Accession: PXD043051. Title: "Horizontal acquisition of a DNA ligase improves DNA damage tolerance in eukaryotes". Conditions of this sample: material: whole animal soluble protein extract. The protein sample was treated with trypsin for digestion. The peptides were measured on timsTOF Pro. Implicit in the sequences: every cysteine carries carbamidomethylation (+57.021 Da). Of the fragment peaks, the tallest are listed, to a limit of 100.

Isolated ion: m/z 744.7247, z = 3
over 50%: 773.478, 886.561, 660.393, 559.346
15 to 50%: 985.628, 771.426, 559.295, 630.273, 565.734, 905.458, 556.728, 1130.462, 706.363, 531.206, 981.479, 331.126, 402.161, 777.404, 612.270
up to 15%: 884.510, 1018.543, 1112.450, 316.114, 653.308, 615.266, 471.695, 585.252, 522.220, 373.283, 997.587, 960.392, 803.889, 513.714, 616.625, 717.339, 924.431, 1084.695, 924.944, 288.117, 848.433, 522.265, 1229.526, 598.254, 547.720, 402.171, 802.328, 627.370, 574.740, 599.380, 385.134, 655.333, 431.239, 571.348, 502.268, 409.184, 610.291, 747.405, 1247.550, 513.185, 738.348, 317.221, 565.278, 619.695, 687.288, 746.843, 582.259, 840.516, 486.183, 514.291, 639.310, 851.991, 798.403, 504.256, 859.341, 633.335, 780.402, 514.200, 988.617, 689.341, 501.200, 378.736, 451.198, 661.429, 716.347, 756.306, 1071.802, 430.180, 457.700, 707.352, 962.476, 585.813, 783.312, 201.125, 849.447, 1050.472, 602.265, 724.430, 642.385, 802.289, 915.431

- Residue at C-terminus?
  That is lysine (K).

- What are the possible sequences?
  SQDAEVGDGTTSVVLLTGEILK
Match confidence: secure

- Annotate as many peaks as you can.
  internal-TGE (288.117) | internal-DAE (316.114) | b3 (331.126) | y3 (373.283) | b4-NH3 (385.134) | b4 (402.161) | b5 (531.206) | y5 (559.346) | b6-H2O (612.270) | b6 (630.273) | y6-H2O (642.385) | y6 (660.393) | b7 (687.288) | y7 (773.478) | b8 (802.328) | b9 (859.341) | y8 (886.561) | b10 (960.392) | y9 (985.628) | y10 (1084.695) | b12-H2O (1130.462) | b13-H2O (1229.526) | b13 (1247.550)

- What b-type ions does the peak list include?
  b3, b4, b5, b6, b7, b8, b9, b10 and b13.

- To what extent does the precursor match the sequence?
  The calculated value is m/z 744.7250, and the resulting error is -0.4 ppm.